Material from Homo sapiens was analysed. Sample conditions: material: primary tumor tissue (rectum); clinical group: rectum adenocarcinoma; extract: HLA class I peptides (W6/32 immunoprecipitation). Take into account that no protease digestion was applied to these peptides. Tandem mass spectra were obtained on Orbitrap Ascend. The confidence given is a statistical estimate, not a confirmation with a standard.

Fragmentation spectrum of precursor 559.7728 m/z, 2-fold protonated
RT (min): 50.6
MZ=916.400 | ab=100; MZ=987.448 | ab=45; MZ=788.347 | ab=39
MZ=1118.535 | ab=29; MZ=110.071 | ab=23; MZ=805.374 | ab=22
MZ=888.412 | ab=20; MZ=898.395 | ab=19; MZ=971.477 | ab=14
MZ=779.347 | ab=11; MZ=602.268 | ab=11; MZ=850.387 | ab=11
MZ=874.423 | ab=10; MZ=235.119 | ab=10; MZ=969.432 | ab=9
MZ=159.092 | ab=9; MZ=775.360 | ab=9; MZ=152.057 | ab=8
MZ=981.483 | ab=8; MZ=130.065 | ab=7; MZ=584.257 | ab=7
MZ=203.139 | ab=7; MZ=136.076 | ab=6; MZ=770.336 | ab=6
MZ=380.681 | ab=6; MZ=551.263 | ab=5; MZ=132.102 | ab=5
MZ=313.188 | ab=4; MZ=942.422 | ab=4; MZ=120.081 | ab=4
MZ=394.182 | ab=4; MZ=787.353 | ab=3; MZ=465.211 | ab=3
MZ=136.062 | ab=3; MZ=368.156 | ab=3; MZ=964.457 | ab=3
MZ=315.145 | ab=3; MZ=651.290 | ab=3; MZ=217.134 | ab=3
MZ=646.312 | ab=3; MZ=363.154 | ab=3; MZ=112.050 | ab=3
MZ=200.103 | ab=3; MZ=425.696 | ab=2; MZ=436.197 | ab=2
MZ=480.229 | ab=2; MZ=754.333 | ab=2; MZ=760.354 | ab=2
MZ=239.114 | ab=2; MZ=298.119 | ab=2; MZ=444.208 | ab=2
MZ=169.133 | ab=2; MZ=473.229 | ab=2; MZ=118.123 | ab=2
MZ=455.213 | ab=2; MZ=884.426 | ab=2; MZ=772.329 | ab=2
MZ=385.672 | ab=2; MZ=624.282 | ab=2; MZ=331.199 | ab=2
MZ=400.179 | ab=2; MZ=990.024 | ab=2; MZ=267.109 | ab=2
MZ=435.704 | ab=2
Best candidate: HPTHEWQAL (almost certain)
Mods: none | Molecular formula: C51H71N15O14 | Calculated mass: 1117.5305 Da | Matched intensity: 74% | Bond coverage: 7 of 8 | Protein: Nucleotide exchange factor SIL1 (SIL1, Q9H173) | Taxon: Homo sapiens | Residues whose order the peaks leave open: T3-H4
Fragment matches: {"132.102": "y1", "203.139": "y2", "331.199": "y3", "646.312": "y5", "884.426": "y7", "981.483": "y8", "235.119": "b2", "473.229": "b4", "602.268": "b5", "788.347": "b6", "916.400": "b7", "987.448": "b8", "313.188": "y3-H2O", "964.457": "y8-NH3", "455.213": "b4-H2O", "584.257": "b5-H2O", "770.336": "b6-H2O", "385.672": "b6-H2O²⁺", "898.395": "b7-H2O", "969.432": "b8-H2O", "760.354": "a6", "888.412": "a7", "551.263": "parent-NH3²⁺", "1118.535": "parent", "200.103": "int(QA)", "239.114": "int(TH)", "267.109": "int(HE)", "315.145": "int(WQ)", "368.156": "int(THE)", "465.211": "int(PTHE)", "651.290": "int(PTHEW)", "779.347": "int(PTHEWQ)", "110.071": "Imm-H", "159.092": "Imm-W"}